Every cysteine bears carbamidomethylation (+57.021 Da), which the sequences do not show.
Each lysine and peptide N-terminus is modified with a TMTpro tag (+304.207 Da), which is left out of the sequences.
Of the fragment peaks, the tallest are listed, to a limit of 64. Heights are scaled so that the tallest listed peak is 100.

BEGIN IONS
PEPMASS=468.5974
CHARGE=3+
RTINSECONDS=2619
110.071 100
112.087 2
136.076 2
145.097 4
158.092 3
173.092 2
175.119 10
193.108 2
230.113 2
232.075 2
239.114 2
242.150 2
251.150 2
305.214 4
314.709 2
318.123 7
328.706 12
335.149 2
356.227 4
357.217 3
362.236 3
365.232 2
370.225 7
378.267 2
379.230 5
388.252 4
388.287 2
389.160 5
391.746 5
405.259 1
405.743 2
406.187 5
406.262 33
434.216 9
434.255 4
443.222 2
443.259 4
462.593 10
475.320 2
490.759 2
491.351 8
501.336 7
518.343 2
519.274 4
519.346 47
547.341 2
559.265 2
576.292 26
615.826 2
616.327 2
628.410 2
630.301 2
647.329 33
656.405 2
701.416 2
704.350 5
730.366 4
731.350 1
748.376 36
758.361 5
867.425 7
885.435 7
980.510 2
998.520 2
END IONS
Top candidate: TIHTAGLACR (0.99)
Formula: C53[13C]7H103N17[15N]2O17S | Theoretical neutral mass: 1402.7676 Da | Precursor mass error: +2.0 ppm | Intensity explained: 90% | Cleavages seen: 9 of 9 | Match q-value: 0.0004 | Protein's organism: Mus musculus | Observed mass: 1402.770 Da
Interpreted peaks: 110.071 (imm(H)); 112.087 (imm(R-NH3)); 145.097 (TA-CO internal); 158.092 (y1-NH3); 173.092 (TA internal); 175.119 (y1); 230.113 (TAG internal); 232.075 (AC internal); 239.114 (HT internal); 242.150 (AGL internal); 251.150 (IH internal); 305.214 (cleaved tag); 318.123 (y2-NH3); 328.706 (b3^2+); 335.149 (y2); 370.225 (b4-H2O^2+); 378.267 (a1); 379.230 (b4^2+); 389.160 (y3-NH3); 405.743 (b5-H2O^2+); 406.187 (y3); 406.262 (b1); 434.216 (y8-H2O^2+); 434.255 (b6-H2O^2+); 443.222 (y8^2+); 443.259 (b6^2+); 462.593 (precursor-H2O^3+); 490.759 (y9-H2O^2+); 491.351 (a2); 501.336 (b2-H2O); 519.274 (y4); 519.346 (b2); 559.265 (y5-NH3); 576.292 (y5); 628.410 (a3); 630.301 (y6-NH3); 647.329 (y6); 656.405 (b3); 730.366 (y7-H2O); 731.350 (y7-NH3); 748.376 (y7); 867.425 (y8-H2O); 885.435 (y8); 980.510 (y9-H2O); 998.520 (y9)

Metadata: Species in the dataset: Acyrthosiphon pisum and Mus musculus. The proteins underwent trypsin digestion. For these spectra the fragmentation method was HCD.